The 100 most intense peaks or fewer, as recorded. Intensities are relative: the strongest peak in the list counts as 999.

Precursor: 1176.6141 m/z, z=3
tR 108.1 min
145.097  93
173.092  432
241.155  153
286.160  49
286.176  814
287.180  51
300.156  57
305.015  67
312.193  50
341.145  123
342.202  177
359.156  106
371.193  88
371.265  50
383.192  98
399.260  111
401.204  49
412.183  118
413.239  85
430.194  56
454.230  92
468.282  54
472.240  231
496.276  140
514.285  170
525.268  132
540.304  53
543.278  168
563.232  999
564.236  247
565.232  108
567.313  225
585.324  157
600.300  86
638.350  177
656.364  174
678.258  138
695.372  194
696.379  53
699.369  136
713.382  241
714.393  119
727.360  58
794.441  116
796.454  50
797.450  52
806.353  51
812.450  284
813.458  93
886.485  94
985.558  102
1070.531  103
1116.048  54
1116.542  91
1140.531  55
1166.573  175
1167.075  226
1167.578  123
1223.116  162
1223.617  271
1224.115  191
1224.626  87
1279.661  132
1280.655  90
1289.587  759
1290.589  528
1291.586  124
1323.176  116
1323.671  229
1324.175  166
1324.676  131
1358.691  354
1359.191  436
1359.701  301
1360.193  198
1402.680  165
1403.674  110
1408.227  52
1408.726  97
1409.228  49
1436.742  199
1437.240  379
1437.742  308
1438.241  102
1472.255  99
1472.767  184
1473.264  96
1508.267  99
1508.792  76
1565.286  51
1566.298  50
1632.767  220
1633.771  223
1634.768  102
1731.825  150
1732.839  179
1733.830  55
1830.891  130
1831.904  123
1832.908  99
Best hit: TALLDAAGVASLLTTAEVVVTEIPKEEKDPGMGAM (confidence 0.99)
Modifications: none
Molecular formula: C153H259N37O53S2
Calculated mass: 3526.8150 Da
Share of listed intensity explained: 83%
Cleavages seen: 21 of 34
Measured neutral mass: 3526.820 Da
Peak identities: 145.097 = a2, 173.092 = b2, 286.176 = b3, 287.180 = b3 isotope, 300.156 = LDA internal, 342.202 = LLD internal, 371.193 = LDAA internal, 371.265 = a4, 399.260 = b4, 401.204 = TAEV internal, 413.239 = ALLD internal, 468.282 = EIPK internal, 496.276 = b5-H2O, 514.285 = b5, 563.232 = y6, 564.236 = y6 isotope, 567.313 = b6-H2O, 585.324 = b6, 638.350 = b7-H2O, 656.364 = b7, 678.258 = y7, 695.372 = b8-H2O, 696.379 = b8-H2O isotope, 713.382 = b8, 727.360 = PKEEKD internal, 794.441 = b9-H2O, 806.353 = y8, 812.450 = b9, 813.458 = b9 isotope, 1116.048 = y21(2+), 1116.542 = y21(2+) isotope, 1166.573 = y22(2+), 1167.075 = y22(2+) isotope, 1167.578 = y22(2+) 2nd isotope, 1223.116 = y23(2+), 1223.617 = y23(2+) isotope, 1224.115 = y23(2+) 2nd isotope, 1224.626 = y23(2+) 3rd isotope, 1279.661 = y24(2+), 1289.587 = y12, 1290.589 = y12 isotope, 1291.586 = y12 2nd isotope, 1323.176 = y25(2+), 1323.671 = y25(2+) isotope, 1324.175 = y25(2+) 2nd isotope, 1324.676 = y25(2+) 3rd isotope, 1358.691 = y26(2+), 1359.191 = y26(2+) isotope, 1359.701 = y26(2+) 2nd isotope, 1360.193 = y26(2+) 3rd isotope, 1402.680 = y13, 1403.674 = y13 isotope, 1408.227 = y27(2+), 1408.726 = y27(2+) isotope, 1409.228 = y27(2+) 2nd isotope, 1436.742 = y28(2+), 1437.240 = y28(2+) isotope, 1437.742 = y28(2+) 2nd isotope, 1438.241 = y28(2+) 3rd isotope, 1472.255 = y29(2+), 1472.767 = y29(2+) isotope, 1473.264 = y29(2+) 2nd isotope, 1565.286 = y31(2+), 1632.767 = y15, 1633.771 = y15 isotope, 1634.768 = y15 2nd isotope, 1731.825 = y16, 1732.839 = y16 isotope, 1733.830 = y16 2nd isotope, 1830.891 = y17, 1831.904 = y17 isotope, 1832.908 = y17 2nd isotope

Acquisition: The origin of the sample is Homo sapiens. Experimental condition: material: kidney tissue; method: LC-MS/MS, Q Exactive HF. Fragmentation used: HCD.